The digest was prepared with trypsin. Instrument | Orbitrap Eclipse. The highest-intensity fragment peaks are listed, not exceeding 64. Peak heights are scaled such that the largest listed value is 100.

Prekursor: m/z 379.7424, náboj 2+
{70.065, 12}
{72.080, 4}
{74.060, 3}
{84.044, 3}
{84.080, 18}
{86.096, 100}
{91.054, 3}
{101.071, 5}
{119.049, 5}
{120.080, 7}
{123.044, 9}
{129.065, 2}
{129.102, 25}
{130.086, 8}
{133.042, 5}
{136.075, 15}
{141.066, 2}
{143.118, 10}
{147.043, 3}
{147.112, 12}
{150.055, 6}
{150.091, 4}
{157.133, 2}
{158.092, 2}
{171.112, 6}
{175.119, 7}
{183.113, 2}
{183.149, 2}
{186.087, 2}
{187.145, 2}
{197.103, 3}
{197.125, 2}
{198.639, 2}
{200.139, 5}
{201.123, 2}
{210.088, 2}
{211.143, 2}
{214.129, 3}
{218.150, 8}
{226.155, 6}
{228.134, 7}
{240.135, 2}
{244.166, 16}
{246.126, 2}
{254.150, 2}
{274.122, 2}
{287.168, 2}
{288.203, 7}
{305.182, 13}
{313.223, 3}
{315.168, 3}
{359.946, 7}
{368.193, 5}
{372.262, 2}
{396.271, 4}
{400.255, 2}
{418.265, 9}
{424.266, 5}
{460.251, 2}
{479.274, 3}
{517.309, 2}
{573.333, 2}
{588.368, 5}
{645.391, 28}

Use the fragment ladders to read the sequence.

The precursor has m/z 379.7424 and charge 2+, which gives a neutral mass of 757.470 Da.

y series, read from the C-terminus, beginning at water plus a proton (19.018):
y1 147.112: +128.094 = K
y2 218.150: +71.038 = A
y3 305.182: +87.032 = S
y4 418.265: +113.083 = L/I
y6 588.368: +170.103 = a gap that fits A + V, or G + L/I (order open)
y7 645.391: +57.023 = G
From the final y ion to the whole peptide (MH+): 113.09 = L/I

From the N-terminus, the b series, with one proton (1.007) as its origin:
b2 171.112: +170.105 = a gap that fits A + V, or G + L/I (order open)
b3 228.134: +57.022 = G

Across the two ladders, b 228.134 to the complement of y 418.265: 113.09 = L/I

Spectrum assigned to IGGILSAK (calc. 757.470 Da). The mass differences alone cannot distinguish L from I.

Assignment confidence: 99%
Ions assigned:
* 84.08 = immonium K-NH3
* 86.10 = immonium L/I
* 129.10 = y1-H2O
* 130.09 = y1-NH3
* 143.12 = a2
* 147.11 = y1
* 171.11 = b2
* 200.14 = a3
* 201.12 = y2-NH3
* 218.15 = y2
* 228.13 = b3
* 287.17 = y3-H2O
* 305.18 = y3
* 400.26 = y4-H2O
* 418.27 = y4
* 588.37 = y6
* 645.39 = y7